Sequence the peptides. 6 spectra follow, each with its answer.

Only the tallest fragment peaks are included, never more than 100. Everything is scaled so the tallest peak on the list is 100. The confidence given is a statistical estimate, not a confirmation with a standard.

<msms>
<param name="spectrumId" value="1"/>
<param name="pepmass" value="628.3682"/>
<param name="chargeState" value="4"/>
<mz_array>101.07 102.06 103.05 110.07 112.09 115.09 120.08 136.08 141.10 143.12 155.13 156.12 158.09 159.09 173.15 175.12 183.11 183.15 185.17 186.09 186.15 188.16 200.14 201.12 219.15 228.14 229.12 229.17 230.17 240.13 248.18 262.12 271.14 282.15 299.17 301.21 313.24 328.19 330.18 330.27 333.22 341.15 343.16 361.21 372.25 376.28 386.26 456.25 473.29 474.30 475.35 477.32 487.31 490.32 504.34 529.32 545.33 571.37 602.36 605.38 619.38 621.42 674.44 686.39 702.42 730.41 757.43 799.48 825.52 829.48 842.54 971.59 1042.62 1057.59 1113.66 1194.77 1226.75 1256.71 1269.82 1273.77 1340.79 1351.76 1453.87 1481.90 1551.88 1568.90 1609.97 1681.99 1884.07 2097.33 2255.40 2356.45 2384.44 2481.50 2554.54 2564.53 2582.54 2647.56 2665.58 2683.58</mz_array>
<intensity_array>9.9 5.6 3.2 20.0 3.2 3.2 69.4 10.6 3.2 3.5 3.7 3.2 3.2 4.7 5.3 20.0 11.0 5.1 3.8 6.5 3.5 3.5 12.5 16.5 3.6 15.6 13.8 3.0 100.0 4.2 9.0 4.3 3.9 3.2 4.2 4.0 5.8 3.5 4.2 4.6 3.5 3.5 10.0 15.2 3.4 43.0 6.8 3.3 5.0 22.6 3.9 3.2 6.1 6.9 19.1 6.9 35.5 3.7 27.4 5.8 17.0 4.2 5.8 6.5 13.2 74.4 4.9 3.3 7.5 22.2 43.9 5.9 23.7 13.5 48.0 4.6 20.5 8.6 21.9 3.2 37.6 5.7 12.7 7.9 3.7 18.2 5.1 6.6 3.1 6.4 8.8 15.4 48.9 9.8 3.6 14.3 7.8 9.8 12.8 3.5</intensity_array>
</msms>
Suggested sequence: [TMT6plex]-MIAGQVLDINLAAEPK[TMT6plex]VNR
Match confidence: confident, 99%
Intensity explained: 49%; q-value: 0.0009; Measured neutral mass: 2509.444 Da
Assigned peaks: 101.07 = imm. Q | 102.06 = imm. E | 112.09 = imm. R-17 | 158.09 = y1-17 | 175.12 = y1 | 230.17 = whole tag | 299.17 = int NLA | 328.19 = int VLD | 333.22 = a1 | 343.16 = int DIN | 361.21 = b1 | 456.25 = int QVLD | 474.30 = b2 | 545.33 = b3 | 602.36 = b4 | 702.42 = a5 | 730.41 = b5 | 825.52 = y5-17 | 829.48 = b6 | 842.54 = y5 | 971.59 = y6 | 1042.62 = y7 | 1057.59 = b8 | 1113.66 = y8 | 1226.75 = y9 | 1340.79 = y10 | 1453.87 = y11 | 1551.88 = y12-17 | 1568.90 = y12 | 1681.99 = y13

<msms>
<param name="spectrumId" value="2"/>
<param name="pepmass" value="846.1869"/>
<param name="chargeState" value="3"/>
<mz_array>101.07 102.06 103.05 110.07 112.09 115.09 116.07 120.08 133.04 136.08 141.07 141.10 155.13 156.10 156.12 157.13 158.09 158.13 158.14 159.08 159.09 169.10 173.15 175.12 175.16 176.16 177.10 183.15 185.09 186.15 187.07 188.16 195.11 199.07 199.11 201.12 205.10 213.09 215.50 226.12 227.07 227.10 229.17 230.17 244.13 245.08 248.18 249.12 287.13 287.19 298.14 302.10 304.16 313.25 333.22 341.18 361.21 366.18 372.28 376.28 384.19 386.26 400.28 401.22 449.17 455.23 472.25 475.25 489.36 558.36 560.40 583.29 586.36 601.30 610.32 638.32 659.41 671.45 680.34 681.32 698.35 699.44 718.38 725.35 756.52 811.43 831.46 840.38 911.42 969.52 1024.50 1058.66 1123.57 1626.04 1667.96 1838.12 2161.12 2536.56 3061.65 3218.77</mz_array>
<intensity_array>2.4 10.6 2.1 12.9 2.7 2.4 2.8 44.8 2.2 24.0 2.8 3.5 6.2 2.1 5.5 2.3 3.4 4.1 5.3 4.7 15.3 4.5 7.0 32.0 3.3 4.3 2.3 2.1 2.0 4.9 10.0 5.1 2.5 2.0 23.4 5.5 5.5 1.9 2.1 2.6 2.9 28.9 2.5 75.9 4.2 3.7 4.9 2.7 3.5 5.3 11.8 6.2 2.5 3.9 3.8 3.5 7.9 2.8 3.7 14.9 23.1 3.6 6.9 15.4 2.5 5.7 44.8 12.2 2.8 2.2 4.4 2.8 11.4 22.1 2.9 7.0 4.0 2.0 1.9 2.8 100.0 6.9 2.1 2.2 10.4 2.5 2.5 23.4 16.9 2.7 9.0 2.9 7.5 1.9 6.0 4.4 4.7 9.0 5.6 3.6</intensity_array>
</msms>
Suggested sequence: [TMT6plex]-GIWIPDGENVK[TMT6plex]IPVAIK[TMT6plex]
Match confidence: probable, 90%
Intensity explained: 22%; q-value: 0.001; Measured neutral mass: 2535.539 Da
Assigned peaks: 102.06 = imm. E | 159.09 = imm. W | 230.17 = whole tag | 287.19 = b1 | 372.28 = a2 | 376.28 = y1 | 400.28 = b2 | 489.36 = y2 | 558.36 = a3 | 560.40 = y3 | 586.36 = b3 | 671.45 = a4 | 699.44 = b4 | 756.52 = y5 | 1626.04 = y11 | 1667.96 = b11 | 1838.12 = y13 | 2536.56 = precursor

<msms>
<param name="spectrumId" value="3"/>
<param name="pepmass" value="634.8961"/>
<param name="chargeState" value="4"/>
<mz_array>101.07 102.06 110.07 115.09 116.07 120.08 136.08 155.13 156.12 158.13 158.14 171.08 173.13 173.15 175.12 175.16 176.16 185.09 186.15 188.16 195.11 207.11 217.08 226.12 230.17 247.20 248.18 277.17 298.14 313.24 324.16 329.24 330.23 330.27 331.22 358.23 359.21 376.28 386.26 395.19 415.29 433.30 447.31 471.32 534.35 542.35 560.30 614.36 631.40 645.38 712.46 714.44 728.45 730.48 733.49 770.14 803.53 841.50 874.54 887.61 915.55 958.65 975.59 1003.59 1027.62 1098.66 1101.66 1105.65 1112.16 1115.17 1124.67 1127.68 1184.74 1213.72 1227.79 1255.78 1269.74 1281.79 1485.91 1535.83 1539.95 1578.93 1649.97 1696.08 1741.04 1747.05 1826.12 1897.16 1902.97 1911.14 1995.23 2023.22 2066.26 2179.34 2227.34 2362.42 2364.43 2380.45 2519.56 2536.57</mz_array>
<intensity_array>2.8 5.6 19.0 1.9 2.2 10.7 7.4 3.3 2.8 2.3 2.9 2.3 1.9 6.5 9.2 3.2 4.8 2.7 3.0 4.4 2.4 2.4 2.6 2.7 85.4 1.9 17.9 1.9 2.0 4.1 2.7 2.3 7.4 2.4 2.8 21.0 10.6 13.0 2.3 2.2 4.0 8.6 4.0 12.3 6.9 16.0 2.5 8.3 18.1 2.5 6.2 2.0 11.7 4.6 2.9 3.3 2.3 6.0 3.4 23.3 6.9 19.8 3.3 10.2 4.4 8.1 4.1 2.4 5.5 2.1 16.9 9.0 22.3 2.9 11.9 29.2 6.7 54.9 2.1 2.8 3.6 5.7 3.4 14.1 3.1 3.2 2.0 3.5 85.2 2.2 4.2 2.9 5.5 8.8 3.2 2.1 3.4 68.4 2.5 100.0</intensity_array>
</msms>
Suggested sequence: [TMT6plex]-QLAVAEGK[TMT6plex]PPEAPK[TMT6plex]GK[TMT6plex]
Match confidence: confident, 99%
Intensity explained: 50%; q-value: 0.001; Measured neutral mass: 2535.555 Da
Assigned peaks: 101.07 = imm. Q | 102.06 = imm. E | 230.17 = whole tag | 298.14 = int PEA | 324.16 = int PPE | 330.23 = a1 | 358.23 = b1 | 376.28 = y1 | 395.19 = int PPEA | 415.29 = y2-18 | 433.30 = y2 | 471.32 = b2 | 542.35 = b3 | 712.46 = b5 | 841.50 = b6 | 887.61 = y4 | 958.65 = y5 | 1184.74 = y7 | 1227.79 = a8 | 1255.78 = b8 | 1281.79 = y8 | 1578.93 = b11 | 1649.97 = b12 | 1696.08 = y10 | 1995.23 = y13 | 2066.26 = y14 | 2179.34 = y15 | 2536.57 = precursor

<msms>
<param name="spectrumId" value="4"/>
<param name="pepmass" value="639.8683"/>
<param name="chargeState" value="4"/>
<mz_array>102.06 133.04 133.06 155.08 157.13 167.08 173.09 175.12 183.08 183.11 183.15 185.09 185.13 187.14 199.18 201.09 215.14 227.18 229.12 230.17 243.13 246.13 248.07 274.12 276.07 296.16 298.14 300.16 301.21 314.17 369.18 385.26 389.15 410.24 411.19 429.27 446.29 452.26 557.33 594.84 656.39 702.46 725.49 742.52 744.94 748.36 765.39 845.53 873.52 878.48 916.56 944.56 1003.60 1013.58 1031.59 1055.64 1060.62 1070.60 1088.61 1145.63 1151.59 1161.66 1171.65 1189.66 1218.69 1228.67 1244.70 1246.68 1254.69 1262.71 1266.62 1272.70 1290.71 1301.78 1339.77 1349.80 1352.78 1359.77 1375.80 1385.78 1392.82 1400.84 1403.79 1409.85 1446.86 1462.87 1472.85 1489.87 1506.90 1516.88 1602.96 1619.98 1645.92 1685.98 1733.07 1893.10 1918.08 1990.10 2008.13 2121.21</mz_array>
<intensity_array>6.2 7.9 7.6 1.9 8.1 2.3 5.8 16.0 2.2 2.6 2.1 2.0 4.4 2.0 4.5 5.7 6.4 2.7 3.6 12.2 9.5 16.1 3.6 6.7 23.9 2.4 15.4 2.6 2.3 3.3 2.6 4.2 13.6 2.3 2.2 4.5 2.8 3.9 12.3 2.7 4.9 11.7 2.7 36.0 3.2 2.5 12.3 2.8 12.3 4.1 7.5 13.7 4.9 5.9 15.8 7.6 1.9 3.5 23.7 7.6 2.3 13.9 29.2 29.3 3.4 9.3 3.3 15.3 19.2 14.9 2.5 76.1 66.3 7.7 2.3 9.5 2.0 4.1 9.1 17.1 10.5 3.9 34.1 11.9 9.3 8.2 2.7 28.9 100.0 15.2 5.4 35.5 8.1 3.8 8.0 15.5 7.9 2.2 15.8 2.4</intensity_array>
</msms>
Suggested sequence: [TMT6plex]-AQQVSQGLDVLTAK[TMT6plex]VENAAR
Match confidence: probable, 90%
Intensity explained: 7%; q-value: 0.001; Measured neutral mass: 2555.444 Da
Assigned peaks: 102.06 = imm. E | 175.12 = y1 | 230.17 = whole tag | 301.21 = b1 | 429.27 = b2 | 557.33 = b3 | 594.84 = y9(2+) | 656.39 = b4 | 1301.78 = y10 | 1400.84 = y11 | 1685.98 = y14

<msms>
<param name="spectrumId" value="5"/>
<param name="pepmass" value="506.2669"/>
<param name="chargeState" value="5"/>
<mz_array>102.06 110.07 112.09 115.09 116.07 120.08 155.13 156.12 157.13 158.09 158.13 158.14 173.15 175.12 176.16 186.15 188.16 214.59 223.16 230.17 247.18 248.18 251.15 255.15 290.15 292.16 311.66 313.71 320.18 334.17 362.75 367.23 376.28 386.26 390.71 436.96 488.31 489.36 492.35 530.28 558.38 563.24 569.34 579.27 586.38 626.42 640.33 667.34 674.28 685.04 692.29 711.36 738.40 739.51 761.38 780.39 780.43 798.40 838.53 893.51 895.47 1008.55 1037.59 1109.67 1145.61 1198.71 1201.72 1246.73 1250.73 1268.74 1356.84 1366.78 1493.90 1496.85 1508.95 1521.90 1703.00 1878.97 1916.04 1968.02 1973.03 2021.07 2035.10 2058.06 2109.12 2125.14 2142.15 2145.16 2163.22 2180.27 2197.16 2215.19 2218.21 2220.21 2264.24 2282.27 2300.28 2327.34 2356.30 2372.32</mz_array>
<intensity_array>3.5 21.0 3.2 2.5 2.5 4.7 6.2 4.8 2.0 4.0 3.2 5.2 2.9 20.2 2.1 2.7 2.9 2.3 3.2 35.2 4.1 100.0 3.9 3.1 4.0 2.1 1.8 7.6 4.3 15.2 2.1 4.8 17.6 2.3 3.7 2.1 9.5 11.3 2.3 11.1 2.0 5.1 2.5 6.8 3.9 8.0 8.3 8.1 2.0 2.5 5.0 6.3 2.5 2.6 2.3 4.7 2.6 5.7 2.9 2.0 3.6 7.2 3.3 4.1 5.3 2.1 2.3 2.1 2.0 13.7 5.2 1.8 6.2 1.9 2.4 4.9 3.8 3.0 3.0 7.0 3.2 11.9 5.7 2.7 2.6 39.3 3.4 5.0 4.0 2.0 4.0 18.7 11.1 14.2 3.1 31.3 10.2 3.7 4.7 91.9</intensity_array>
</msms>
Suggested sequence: [TMT6plex]-HESGASIK[TMT6plex]IDEPLEGSEDR
Match confidence: probable, 90%
Intensity explained: 20%; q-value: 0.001; Measured neutral mass: 2526.298 Da
Assigned peaks: 102.06 = imm. E | 110.07 = imm. H | 112.09 = imm. R-17 | 158.09 = y1-17 | 175.12 = y1 | 230.17 = whole tag | 290.15 = y2 | 292.16 = b3(2+) | 311.66 = b4-18(2+) | 367.23 = b1 | 563.24 = y5 | 640.33 = b4 | 674.28 = y6-18 | 692.29 = y6 | 711.36 = b5 | 780.39 = b6-18 | 798.40 = b6 | 1250.73 = b8-18 | 1268.74 = b8 | 1496.85 = b10 | 2109.12 = b16

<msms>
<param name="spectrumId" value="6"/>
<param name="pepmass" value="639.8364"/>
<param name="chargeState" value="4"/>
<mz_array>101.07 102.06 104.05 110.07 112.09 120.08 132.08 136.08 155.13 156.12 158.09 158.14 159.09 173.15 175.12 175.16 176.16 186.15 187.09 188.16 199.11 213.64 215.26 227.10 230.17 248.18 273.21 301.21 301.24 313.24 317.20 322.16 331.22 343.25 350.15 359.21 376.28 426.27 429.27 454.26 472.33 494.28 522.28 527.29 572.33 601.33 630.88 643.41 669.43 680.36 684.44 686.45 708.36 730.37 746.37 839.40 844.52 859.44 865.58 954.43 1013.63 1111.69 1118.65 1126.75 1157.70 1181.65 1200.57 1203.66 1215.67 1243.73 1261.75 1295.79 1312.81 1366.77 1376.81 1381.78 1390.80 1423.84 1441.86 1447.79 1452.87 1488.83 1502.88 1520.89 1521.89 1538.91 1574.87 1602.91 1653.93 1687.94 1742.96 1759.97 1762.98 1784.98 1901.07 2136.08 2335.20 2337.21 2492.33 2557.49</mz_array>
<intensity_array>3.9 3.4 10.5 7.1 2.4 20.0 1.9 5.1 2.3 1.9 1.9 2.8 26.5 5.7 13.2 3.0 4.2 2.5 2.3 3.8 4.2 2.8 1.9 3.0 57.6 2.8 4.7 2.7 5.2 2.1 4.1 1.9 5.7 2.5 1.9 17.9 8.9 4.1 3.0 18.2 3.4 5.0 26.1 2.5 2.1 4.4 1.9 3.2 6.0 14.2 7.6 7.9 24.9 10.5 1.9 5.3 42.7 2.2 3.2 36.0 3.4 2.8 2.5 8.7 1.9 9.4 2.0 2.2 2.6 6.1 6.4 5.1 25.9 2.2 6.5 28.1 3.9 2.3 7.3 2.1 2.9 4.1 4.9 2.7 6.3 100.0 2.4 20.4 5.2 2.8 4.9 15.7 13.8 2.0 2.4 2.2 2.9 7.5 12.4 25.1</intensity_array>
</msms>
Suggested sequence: [TMT6plex]-EYWMDPEGEM[Oxidation]K[TMT6plex]PGRK[TMT6plex]
Match confidence: confident, 99%
Intensity explained: 51%; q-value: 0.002; Measured neutral mass: 2555.316 Da
Assigned peaks: 102.06 = imm. E | 104.05 = imm. M | 112.09 = imm. R-17 | 136.08 = imm. Y | 159.09 = imm. W | 230.17 = whole tag | 331.22 = a1 | 359.21 = b1 | 376.28 = y1 | 494.28 = a2 | 522.28 = b2 | 669.43 = y4-17 | 680.36 = a3 | 686.45 = y4 | 708.36 = b3 | 839.40 = b4 | 954.43 = b5 | 1126.75 = y6-64 | 1312.81 = y8-64 | 1376.81 = y8 | 1441.86 = y9-64 | 1488.83 = y9-17 | 1538.91 = y10-64 | 1602.91 = y10 | 1653.93 = y11-64 | 1784.98 = y12-64

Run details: The origin of the sample is Homo sapiens. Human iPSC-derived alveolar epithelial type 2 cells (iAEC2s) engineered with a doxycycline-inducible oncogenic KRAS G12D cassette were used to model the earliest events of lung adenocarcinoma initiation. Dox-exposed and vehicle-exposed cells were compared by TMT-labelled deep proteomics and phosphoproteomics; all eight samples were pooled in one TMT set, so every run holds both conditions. The proteins underwent trypsin digestion. Source instrument: Q Exactive HF-X. Fragment peaks have been charge-reduced to 1+ wherever their charge could be determined.